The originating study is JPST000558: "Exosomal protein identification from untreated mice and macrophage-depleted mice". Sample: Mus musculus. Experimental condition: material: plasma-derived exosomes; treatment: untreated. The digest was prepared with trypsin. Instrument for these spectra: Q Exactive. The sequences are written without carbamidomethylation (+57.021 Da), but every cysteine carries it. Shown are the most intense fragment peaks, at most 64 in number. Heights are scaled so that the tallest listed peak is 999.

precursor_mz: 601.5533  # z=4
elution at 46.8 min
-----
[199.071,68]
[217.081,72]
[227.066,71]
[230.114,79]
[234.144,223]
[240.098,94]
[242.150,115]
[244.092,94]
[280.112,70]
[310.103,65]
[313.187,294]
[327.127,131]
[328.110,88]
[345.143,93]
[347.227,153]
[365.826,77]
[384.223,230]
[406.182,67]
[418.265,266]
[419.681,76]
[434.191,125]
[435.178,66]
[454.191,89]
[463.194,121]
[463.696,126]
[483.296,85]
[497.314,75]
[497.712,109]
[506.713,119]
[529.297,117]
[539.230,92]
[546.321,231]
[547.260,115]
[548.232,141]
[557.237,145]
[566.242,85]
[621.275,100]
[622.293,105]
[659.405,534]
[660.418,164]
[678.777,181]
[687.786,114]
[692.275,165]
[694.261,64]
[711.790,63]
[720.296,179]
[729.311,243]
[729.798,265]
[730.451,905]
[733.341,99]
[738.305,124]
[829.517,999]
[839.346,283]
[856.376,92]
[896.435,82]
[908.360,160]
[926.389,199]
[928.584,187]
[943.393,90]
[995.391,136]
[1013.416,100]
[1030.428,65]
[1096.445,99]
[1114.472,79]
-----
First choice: QQNSHGGFSSTQDTVVALQALSK (confident)
Mods: none
Molecular formula: C101H163N31O37
Calculated monoisotopic mass: 2402.1826 Da
Bonds covered: 13 of 22
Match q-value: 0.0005
Measured neutral mass: 2402.184 Da
Order not shown by the fragments: Q1-F8, Q12-D13, S22-K23
Explained peaks:
y2: 234.144
y3: 347.227
y4: 418.265
y5: 546.321
y6: 659.405
y7: 730.451
y8: 829.517
y9: 928.584
b8: 856.376
b9: 943.393
b10: 1030.428
b11 2+: 566.242
b13 2+: 687.786
b14 2+: 738.305
y5-NH3: 529.297
b2-NH3: 240.098
b7-NH3: 692.275
b8-NH3: 839.346
b8-H2O 2+: 419.681
b9-H2O 2+: 463.194
b9-NH3 2+: 463.696
b10-NH3: 1013.416
b10-H2O 2+: 506.713
b11-H2O 2+: 557.237
b12-H2O 2+: 621.275
b13-H2O 2+: 678.777
b14-H2O 2+: 729.311
b14-NH3 2+: 729.798
int DT-H2O: 199.071
int DT: 217.081
int TQ: 230.114
int LQ: 242.150
int QD: 244.092
int ALQ: 313.187
int ALQA: 384.223